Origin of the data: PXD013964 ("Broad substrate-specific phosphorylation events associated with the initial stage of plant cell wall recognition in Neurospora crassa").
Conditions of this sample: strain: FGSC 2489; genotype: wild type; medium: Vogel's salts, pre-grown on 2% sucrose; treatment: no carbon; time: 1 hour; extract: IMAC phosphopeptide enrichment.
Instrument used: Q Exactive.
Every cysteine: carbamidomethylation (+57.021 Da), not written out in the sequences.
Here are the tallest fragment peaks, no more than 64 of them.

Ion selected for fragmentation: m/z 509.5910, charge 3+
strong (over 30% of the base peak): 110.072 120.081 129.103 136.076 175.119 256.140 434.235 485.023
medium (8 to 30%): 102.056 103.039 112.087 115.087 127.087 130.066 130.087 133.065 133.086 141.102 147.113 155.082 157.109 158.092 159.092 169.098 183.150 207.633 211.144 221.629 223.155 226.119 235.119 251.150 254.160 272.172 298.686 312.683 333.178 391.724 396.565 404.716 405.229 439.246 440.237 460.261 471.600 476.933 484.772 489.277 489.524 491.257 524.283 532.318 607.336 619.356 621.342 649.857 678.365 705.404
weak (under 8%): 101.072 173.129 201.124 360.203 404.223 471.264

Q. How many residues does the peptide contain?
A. A total of 12 residues.

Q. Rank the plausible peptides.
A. {"RRES[Phospho]IWSTAGRK": 0.99}

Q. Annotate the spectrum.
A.
imm(E)	102.06
imm(R-NH3)	112.09
y1-H2O	129.10
y1-NH3	130.09
y1	147.11
b2 2+	157.11
imm(W)	159.09
b3 2+	221.63
b4-H3PO4 2+	256.14
b5-H3PO4 2+	312.68
precursor-H3PO4 3+	476.93
y5	532.32
y6	619.36